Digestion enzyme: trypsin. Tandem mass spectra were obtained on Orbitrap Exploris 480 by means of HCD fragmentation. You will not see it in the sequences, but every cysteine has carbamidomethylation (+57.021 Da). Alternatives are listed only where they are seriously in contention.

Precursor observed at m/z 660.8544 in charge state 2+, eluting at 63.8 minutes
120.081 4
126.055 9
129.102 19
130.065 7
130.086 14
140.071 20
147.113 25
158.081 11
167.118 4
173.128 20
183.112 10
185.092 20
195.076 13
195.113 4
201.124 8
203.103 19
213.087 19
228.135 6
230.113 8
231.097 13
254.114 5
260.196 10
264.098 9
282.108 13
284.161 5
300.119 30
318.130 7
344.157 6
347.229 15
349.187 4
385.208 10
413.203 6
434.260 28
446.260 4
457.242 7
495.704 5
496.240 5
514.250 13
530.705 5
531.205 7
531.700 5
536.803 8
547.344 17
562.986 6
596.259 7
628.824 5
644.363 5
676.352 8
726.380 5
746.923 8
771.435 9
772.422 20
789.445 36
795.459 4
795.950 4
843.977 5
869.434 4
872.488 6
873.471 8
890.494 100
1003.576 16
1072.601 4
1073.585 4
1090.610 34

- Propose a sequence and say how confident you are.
  ETSLTQNLSSLK (secure, 99%)

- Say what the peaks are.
  147.113 = y1 +K, 260.196 = y2 +L, 347.229 = y3 +S, 434.260 = y4 +S, 547.344 = y5 +L, 789.445 = y7 +QN, 890.494 = y8 +T, 1003.576 = y9 +L, 1090.610 = y10 +S, 231.097 = b2 +ET, 318.130 = b3 +S, 129.102 = y1-H2O, 130.086 = y1-NH3, 644.363 = y6-NH3, 771.435 = y7-H2O, 772.422 = y7-NH3, 872.488 = y8-H2O, 873.471 = y8-NH3, 1072.601 = y10-H2O, 1073.585 = y10-NH3, 536.803 = y10-H2O 2+, 213.087 = b2-H2O, 300.119 = b3-H2O, 413.203 = b4-H2O, 514.250 = b5-H2O, 869.434 = b8-H2O, 203.103 = a2, 173.128 = int(SL-CO), 183.112 = int(SL-H2O), 201.124 = int(SL), 228.135 = int(NL), 230.113 = int(TQ), 344.157 = int(TQN), 457.242 = int(LTQN)